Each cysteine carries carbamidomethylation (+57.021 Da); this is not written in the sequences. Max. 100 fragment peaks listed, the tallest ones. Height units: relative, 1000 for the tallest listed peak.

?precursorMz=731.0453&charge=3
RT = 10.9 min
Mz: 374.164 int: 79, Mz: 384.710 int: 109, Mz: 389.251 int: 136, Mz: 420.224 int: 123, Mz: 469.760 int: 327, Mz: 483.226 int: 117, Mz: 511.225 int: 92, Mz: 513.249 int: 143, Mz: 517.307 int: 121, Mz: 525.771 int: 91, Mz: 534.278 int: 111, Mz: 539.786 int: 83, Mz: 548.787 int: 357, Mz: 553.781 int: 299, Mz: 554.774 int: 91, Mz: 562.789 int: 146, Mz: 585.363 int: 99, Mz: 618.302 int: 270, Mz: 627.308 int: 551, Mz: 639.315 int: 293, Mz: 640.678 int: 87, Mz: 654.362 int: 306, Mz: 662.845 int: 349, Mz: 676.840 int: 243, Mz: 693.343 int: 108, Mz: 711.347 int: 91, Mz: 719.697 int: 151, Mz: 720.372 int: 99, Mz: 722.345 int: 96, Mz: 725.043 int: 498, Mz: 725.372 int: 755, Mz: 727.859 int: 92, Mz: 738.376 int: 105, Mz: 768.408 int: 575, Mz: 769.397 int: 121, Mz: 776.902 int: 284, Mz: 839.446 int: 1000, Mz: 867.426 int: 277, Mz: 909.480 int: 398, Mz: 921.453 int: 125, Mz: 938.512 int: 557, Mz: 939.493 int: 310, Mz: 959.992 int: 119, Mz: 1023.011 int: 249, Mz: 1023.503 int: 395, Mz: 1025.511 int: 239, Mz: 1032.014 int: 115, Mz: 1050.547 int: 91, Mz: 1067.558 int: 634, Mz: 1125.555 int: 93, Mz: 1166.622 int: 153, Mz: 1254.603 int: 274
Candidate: SGQTHKVEGTVEVANHQGGKK (almost certain, 99%)
Elemental formula: C91H151N31O32 | Monoisotopic mass: 2190.1141 Da | Error: -0.0 ppm | Matched intensity: 81% | Bond coverage: 15 of 20 | Source protein: Apolipophorins (100120378, A0A7M7G5E8) | Species: Nasonia vitripennis | Precursor neutral mass: 2190.114 Da | Order not shown by the fragments: S1-Q3, G9-T10, G18-K20
Annotation:
* 389.251 = y4
* 517.307 = y5
* 654.362 = y6
* 768.408 = y7
* 384.710 = y7++
* 839.446 = y8
* 420.224 = y8++
* 938.512 = y9
* 469.760 = y9++
* 1067.558 = y10
* 534.278 = y10++
* 1166.622 = y11
* 662.845 = y13++
* 776.902 = y15++
* 909.480 = y17++
* 959.992 = y18++
* 374.164 = b4
* 511.225 = b5
* 639.315 = b6
* 738.376 = b7
* 867.426 = b8
* 1025.511 = b10
* 513.249 = b10++
* 562.789 = b11++
* 627.308 = b12++
* 676.840 = b13++
* 769.397 = b15++
* 1023.011 = b20++
* 1050.547 = y10-NH3
* 525.771 = y10-NH3++
* 720.372 = b7-H2O
* 553.781 = b11-H2O++
* 618.302 = b12-H2O++
* 921.453 = b18-H2O++
* 483.226 = a5
* 725.043 = prec-H2O+++
* 725.372 = prec-NH3+++

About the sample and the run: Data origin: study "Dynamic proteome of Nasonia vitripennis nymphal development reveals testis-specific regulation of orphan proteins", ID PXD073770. Species: Nasonia vitripennis. The protein sample was treated with trypsin for digestion. Run on Q Exactive HF.